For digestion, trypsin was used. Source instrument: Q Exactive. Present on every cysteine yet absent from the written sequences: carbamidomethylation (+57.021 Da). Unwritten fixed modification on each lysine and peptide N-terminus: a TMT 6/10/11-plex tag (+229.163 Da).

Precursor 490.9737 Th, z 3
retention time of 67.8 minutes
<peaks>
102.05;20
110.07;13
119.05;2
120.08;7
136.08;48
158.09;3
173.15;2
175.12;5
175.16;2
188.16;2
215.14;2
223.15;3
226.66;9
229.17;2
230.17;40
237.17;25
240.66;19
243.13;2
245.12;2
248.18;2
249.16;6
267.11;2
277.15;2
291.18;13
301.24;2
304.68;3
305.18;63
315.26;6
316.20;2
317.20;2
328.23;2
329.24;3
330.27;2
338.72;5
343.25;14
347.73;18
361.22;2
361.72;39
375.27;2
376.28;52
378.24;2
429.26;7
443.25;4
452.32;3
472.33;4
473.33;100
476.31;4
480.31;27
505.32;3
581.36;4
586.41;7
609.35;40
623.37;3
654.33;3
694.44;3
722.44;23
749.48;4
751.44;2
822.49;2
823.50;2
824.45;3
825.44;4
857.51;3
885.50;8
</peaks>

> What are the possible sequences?
IHELYLPK, 99%

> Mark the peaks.
E immonium = 102.05; H immonium = 110.07; Y immonium = 136.08; internal-EL-CO = 215.14; tag ion = 230.17; y2++ = 237.17; b2++ = 240.66; internal-EL = 243.13; internal-LY-CO = 249.16; internal-HE = 267.11; internal-LY = 277.15; b3++ = 305.18; a1 = 315.26; b1 = 343.25; b4++ = 361.72; y1 = 376.28; b5++ = 443.25; a2 = 452.32; y2 = 473.33; b2 = 480.31; a3 = 581.36; y3 = 586.41; b3 = 609.35; a4 = 694.44; b4 = 722.44; y4 = 749.48; a5 = 857.51; b5 = 885.50

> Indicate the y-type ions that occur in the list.
y1, y2, y3 and y4.

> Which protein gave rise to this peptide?
Serpin A3-1 (SERPINA3-1, Q9TTE1), residues 301 to 308 (other genes whose proteins hold it: 8).

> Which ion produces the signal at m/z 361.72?
m/z 361.72 is labelled b4++, which refers to the first 4 residues (IHEL), charge 2+.